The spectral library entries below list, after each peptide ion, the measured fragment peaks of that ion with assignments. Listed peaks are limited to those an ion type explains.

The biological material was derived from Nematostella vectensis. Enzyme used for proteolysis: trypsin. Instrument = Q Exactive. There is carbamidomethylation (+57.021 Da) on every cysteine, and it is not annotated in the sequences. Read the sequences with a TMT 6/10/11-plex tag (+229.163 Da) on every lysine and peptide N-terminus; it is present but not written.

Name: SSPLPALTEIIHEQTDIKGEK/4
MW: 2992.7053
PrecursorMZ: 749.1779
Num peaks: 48
102.05 8 immonium E
110.07 70 immonium H
111.07 5 immonium H isotope
141.10 6 int(PA-CO)
169.09 19 int(PA)
197.13 7 int(LT-H2O)
215.14 5 int(LT)
230.17 39 intact tag
231.09 13 int(TE)
239.11 5 int(HE-CO)
249.09 5 int(HE-H2O)
267.11 17 int(HE)
282.18 10 int(LPA)
317.20 8 b1+
344.18 8 int(LTE)
376.27 15 y1+
380.19 6 int(IHE)
383.22 5 int(PALT)
404.23 22 b2+
473.29 9 a3+
501.28 15 b3+
512.27 6 int(PALTE)
562.33 15 y3+
586.37 11 a4+
614.36 100 b4+
679.90 4 y8-H2O++
711.41 29 b5+
744.42 8 y9-H2O++
782.45 67 b6+
895.53 38 b7+
919.59 11 y4+
978.57 33 b8-H2O+
996.58 20 b8+
1032.67 52 y5+
1050.08 4 y14++
1107.61 16 b9-H2O+
1125.62 19 b9+
1147.70 9 y6+
1238.70 12 b10+
1248.74 17 y7+
1351.79 7 b11+
1359.78 10 y8-NH3+
1376.80 33 y8+
1505.84 51 y9+
1624.88 5 y10-H2O+
1642.89 87 y10+
1755.98 30 y11+
1869.06 7 y12+
Confidence: very strong

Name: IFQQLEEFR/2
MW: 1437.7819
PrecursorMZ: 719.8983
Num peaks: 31
101.07 7 immonium Q
102.05 8 immonium E
112.09 8 immonium R-NH3
120.08 32 immonium F
158.09 18 y1-NH3+
175.12 55 y1+
230.17 100 intact tag
259.09 4 int(EE)
276.13 7 int(FQ)
305.16 14 y2-NH3+
315.26 30 a1+
322.19 64 y2+
343.25 36 b1+
404.19 5 int(FQQ)
451.23 15 y3+
462.33 3 a2+
490.32 18 b2+
580.27 3 y4+
590.39 4 a3+
618.38 20 b3+
693.35 6 y5+
746.44 37 b4+
821.41 7 y6+
831.53 3 a5+
859.52 15 b5+
949.47 9 y7+
960.57 4 a6+
988.56 22 b6+
1089.61 4 a7+
1096.54 43 y8+
1117.60 20 b7+
Confidence: very strong

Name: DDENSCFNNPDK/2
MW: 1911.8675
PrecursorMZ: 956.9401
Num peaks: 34
230.17 98 intact tag
345.20 25 b1+
376.27 100 y1+
460.22 47 b2+
474.28 4 y2-NH3+
491.30 4 y2+
561.27 6 a3+
588.35 63 y3+
589.26 15 b3+
675.31 5 a4+
685.37 6 y4-NH3+
702.40 15 y4+
703.31 18 b4+
762.34 9 a5+
772.33 4 b5-H2O+
790.34 11 b5+
816.44 12 y5+
922.37 10 a6+
947.93 11 precursor-H2O++
950.37 14 b6+
963.51 7 y6+
1069.44 7 a7+
1097.44 12 b7+
1183.48 5 a8+
1210.56 5 y8+
1211.48 23 b8+
1297.53 8 a9+
1308.49 5 b9-NH3+
1324.61 8 y9+
1325.52 30 b9+
1453.64 6 y10+
1520.57 7 b11-NH3+
1537.60 22 b11+
1568.67 5 y11+
Confidence: very strong

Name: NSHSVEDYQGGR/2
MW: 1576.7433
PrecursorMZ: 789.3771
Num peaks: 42
101.07 8 immonium Q
110.07 12 immonium H
112.09 19 immonium R-NH3
136.08 18 immonium Y
158.09 25 y1-NH3+
175.12 45 y1+
225.10 14 int(SH)
230.17 91 intact tag
272.13 14 y3-NH3+
289.16 16 y3+
292.13 13 int(YQ)
316.22 24 a1+
344.21 72 b1+
400.19 9 y4-NH3+
403.25 29 a2+
417.22 14 y4+
431.24 57 b2+
442.23 15 b6++
499.74 79 b7++
540.31 32 a3+
550.29 7 b3-H2O+
563.25 10 y5-NH3+
568.30 44 b3+
627.34 9 a4+
637.32 9 b4-H2O+
645.30 13 b9++
655.33 43 b4+
695.31 40 y6+
726.41 9 a5+
736.39 7 b5-H2O+
754.40 25 b5+
824.35 21 y7+
883.44 27 b6+
923.42 25 y8+
980.46 19 b7-H2O+
998.47 100 b7+
1010.45 73 y9+
1133.54 8 a8+
1147.51 43 y10+
1161.53 13 b8+
1234.54 44 y11+
1289.59 10 b9+
Confidence: very strong

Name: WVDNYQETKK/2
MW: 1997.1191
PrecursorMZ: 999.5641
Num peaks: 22
230.17 100 intact tag
376.27 19 y1+
388.25 11 a1+
416.25 32 b1+
487.32 4 a2+
515.32 14 b2+
630.34 39 b3+
733.53 8 y2+
744.38 9 b4+
834.58 15 y3+
879.45 4 a5+
907.45 4 b5+
963.62 7 y4+
1035.50 5 b6+
1074.65 3 y5-NH3+
1091.68 6 y5+
1164.55 5 b7+
1254.74 5 y6+
1265.59 2 b8+
1368.78 20 y7+
1483.81 6 y8+
1582.87 6 y9+
Confidence: very strong

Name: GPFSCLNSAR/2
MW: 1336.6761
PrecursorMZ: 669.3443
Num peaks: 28
112.09 11 immonium R-NH3
120.08 4 immonium F
133.04 10 immonium C(cam)
158.09 15 y1-NH3+
175.12 54 y1+
229.13 6 y2-NH3+
230.17 100 intact tag
246.15 6 y2+
259.20 12 a1+
287.19 24 b1+
316.16 6 y3-NH3+
333.19 4 y3+
430.20 7 y4-NH3+
503.32 7 a3+
531.31 12 b3+
560.31 5 y5+
600.33 5 b4-H2O+
618.34 16 b4+
720.34 6 y6+
750.38 10 a5+
778.37 32 b5+
807.37 10 y7+
863.46 8 a6+
891.45 14 b6+
954.44 6 y8+
1005.50 15 b7+
1051.50 25 y9+
1092.53 8 b8+
Confidence: very strong